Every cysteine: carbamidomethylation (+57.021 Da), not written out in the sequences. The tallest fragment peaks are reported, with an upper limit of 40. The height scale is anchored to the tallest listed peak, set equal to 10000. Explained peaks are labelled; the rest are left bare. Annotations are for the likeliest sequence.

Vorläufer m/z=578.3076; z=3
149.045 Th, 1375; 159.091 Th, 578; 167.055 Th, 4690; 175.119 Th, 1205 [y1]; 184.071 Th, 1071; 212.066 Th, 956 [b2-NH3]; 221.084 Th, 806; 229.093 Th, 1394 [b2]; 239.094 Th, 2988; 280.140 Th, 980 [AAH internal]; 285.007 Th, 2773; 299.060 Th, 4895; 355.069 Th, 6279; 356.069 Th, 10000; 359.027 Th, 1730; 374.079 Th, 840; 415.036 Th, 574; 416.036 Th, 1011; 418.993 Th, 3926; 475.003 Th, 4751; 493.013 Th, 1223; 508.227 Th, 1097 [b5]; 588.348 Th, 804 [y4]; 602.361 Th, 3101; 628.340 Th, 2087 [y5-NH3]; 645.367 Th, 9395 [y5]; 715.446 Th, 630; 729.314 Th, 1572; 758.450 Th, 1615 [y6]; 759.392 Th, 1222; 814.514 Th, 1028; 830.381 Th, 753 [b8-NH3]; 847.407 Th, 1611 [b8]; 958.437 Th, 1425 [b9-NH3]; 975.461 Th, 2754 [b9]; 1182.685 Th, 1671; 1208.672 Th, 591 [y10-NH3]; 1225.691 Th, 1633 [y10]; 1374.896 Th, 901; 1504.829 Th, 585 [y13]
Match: NNAAHPIEQIGEK(+43.01)LR (90%)
Calculated monoisotopic mass: 1731.9016 Da | Matched intensity: 33% | Bonds covered: 7 of 14 | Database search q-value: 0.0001 | Protein: Ketol-acid reductoisomerase (NADP(+)) (ilvC, Q9HVA2) | Location: 307-321 | Taxon: Pseudomonas aeruginosa

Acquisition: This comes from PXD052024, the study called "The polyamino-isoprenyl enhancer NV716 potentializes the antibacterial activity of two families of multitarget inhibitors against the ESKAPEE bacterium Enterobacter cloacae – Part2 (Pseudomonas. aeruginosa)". Sample origin: Pseudomonas aeruginosa BWHPSA046. Conditions of this sample: strain: PAO1; material: total cell lysate; extract: streptavidin enrichment of desthiobiotin-clicked proteins. Digestion was done with trypsin. Data were collected on Q Exactive Plus. These are deconvoluted peaks, so an ion of higher charge, the precursor included, can appear at its 1+ m/z.